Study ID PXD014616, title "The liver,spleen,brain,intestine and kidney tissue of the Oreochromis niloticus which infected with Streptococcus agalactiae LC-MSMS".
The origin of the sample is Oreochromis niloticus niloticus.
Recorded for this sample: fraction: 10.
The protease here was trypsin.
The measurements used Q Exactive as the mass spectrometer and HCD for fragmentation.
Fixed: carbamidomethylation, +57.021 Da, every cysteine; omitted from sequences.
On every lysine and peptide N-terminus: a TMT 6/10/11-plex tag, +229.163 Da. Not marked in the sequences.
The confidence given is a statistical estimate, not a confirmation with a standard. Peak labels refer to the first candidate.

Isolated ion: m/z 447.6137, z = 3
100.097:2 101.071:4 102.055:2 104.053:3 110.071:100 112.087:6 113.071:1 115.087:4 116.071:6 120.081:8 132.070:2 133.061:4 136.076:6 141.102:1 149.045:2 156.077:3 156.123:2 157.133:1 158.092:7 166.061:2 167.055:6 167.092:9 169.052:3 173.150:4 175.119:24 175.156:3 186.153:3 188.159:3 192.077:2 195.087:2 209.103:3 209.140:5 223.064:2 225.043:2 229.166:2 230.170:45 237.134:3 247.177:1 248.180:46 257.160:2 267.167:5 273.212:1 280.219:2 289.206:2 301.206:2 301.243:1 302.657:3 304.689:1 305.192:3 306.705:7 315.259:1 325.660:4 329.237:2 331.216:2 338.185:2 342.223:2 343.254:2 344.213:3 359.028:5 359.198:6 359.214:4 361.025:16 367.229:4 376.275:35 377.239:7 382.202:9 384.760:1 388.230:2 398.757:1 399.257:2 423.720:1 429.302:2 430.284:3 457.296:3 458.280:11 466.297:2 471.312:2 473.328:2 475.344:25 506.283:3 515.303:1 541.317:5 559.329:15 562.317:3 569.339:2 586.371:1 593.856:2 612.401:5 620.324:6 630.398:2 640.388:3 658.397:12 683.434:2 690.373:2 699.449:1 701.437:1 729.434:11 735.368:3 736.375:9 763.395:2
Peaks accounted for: y1 +K = 376.275 | y2 +V = 475.344 | y3 +H = 612.401 | y3(2+) = 306.705 | y4 +A = 683.434 | y4(2+) = 342.223 | b1 +E = 359.214 | b2 +V = 458.280 | b3 +T = 559.329 | b4 +V = 658.397 | b5 +A = 729.434 | b3-H2O = 541.317 | b4-H2O = 640.388 | a1 = 331.216 | a2 = 430.284 | a4 = 630.398 | a5 = 701.437 | Imm-E = 102.055 | Imm-H = 110.071 | cleaved tag = 230.170
Best match: EVTVAHVK, 99%
PTMs: only the fixed ones; Chemical formula: C55[13C]8H107N13[15N]2O16; Theoretical neutral mass: 1339.8229 Da; Bonds covered: 7 of 7; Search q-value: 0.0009; From protein: Leucine rich repeat (in FLII) interacting protein 1a (lrrfip1a, A0A669BXQ8); Observed mass: 1339.819 Da; Order taken from the database: none